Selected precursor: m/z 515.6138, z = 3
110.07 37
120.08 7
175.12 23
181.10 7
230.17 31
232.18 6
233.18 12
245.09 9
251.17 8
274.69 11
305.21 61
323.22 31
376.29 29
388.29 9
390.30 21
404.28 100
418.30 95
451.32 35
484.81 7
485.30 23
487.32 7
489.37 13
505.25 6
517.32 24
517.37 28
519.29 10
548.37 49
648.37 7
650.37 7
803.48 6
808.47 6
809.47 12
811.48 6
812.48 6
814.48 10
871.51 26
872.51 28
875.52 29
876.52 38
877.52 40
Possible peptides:
#1 [+304.2071]-VPM[+15.9949]M[+15.9949]SDPK[+304.2071] (high, 98%)
Modifications: a TMTpro tag on the N-terminus, oxidation on M3, oxidation on M4 and a TMTpro tag on K8; Calculated mass: 1543.8235 Da; Error: -2.6 ppm; Share of listed intensity explained: 32%; Backbone bonds with an ion: 4 of 7; Protein match: Pigment epithelium-derived factor (SERPINF1, P36955); Species: Homo sapiens; Measured neutral mass: 1543.820 Da
Peak annotations:
y1 451.32
y2 548.37
y2 2+ 274.69
b1 404.28
b3 648.37
a1 376.29
cleaved tag 305.21

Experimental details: Sample: Homo sapiens. The peptides come from proteins digested with trypsin. These are HCD spectra acquired on Orbitrap Exploris 480.